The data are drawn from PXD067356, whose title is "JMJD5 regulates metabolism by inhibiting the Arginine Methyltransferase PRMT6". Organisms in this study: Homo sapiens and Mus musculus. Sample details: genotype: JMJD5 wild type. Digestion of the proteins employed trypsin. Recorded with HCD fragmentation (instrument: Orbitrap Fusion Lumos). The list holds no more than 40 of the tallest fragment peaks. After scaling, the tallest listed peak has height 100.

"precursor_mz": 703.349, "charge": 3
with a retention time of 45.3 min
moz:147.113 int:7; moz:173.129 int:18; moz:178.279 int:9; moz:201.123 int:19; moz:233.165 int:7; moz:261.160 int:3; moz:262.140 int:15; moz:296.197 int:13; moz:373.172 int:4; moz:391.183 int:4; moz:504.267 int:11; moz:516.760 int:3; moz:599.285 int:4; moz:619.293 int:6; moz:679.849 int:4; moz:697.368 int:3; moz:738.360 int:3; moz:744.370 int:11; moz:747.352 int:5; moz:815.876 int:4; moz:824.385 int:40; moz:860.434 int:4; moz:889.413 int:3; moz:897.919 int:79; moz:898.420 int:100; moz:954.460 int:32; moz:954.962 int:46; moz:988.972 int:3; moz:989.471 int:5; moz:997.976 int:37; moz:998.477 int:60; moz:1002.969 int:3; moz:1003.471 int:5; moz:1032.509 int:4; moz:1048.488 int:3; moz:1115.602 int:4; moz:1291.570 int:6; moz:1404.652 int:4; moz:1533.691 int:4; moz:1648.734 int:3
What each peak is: 147.11 (y1); 173.13 (a2); 201.12 (b2); 233.17 (internal IF-CO); 261.16 (internal IF); 262.14 (y2); 296.20 (b3-H2O); 373.17 (y3-H2O); 391.18 (y3); 504.27 (y4); 619.29 (y5); 679.85 (y11 2+); 744.37 (y12 2+); 747.35 (y6); 815.88 (y13-NH3 2+); 824.39 (y13 2+); 860.43 (y7); 889.41 (y14-NH3 2+); 897.92 (y14 2+); 898.42 (y14 2+ 13C); 954.46 (y15 2+); 954.96 (y15 2+ 13C); 988.97 (y16-H2O 2+); 989.47 (y16-NH3 2+); 997.98 (y16 2+); 998.48 (y16 2+ 13C); 1115.60 (y9)
Best candidate: LSIFC(+57.02)EQDRVLQDLEDK, very high
Modified residues: carbamidomethylation on C5 | Elemental formula: C90H146N24O32S | Calculated monoisotopic mass: 2107.0256 Da | Intensity explained: 91% | Cleavages seen: 14 of 16 | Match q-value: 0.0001 | From protein: Pleckstrin homology domain-containing family A member 7 (PLEKHA7, Q6IQ23) | Residues: 695-711